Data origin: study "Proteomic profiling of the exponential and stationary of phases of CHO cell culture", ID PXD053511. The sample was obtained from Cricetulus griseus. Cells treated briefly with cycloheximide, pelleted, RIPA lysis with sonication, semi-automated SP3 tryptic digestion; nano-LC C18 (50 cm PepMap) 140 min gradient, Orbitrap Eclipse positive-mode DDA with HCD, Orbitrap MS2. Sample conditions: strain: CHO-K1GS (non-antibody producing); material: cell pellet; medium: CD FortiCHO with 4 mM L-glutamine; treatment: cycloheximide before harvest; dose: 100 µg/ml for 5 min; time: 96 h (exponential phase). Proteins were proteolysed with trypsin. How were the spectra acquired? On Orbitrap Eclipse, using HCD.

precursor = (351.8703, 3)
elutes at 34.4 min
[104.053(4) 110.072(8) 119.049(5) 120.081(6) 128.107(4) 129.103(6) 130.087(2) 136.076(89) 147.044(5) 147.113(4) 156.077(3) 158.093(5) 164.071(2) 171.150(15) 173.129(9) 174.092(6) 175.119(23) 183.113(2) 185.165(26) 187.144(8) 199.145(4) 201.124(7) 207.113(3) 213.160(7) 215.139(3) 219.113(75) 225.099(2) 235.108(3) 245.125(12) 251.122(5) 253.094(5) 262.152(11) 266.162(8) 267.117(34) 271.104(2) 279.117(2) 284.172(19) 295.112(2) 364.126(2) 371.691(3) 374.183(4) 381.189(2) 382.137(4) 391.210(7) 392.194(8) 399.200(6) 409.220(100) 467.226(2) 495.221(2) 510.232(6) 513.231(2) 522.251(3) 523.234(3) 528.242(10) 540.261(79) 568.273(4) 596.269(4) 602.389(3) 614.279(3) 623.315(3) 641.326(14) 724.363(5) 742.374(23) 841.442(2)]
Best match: LVVTLEDHK
Confidence: near certain
Other candidates: nothing close
Elemental formula: C47H80N12O15 | Theoretical neutral mass: 1052.5866 Da | Precursor mass error: +2.3 ppm | Bonds covered: 7 of 8 | Protein match: Golgi integral membrane protein 4 (Golim4, G3HQ97) | Protein's organism: Cricetulus griseus
Peak assignments:
- 110.072: Imm-H
- 129.103: y1-H2O
- 130.087: y1-NH3
- 147.113: y1
- 185.165: a2
- 213.160: b2
- 266.162: y2-H2O
- 284.172: y2
- 371.691: y6++
- 381.189: y3-H2O
- 399.200: y3
- 510.232: y4-H2O
- 528.242: y4
- 623.315: y5-H2O
- 641.326: y5
- 724.363: y6-H2O
- 742.374: y6
- 841.442: y7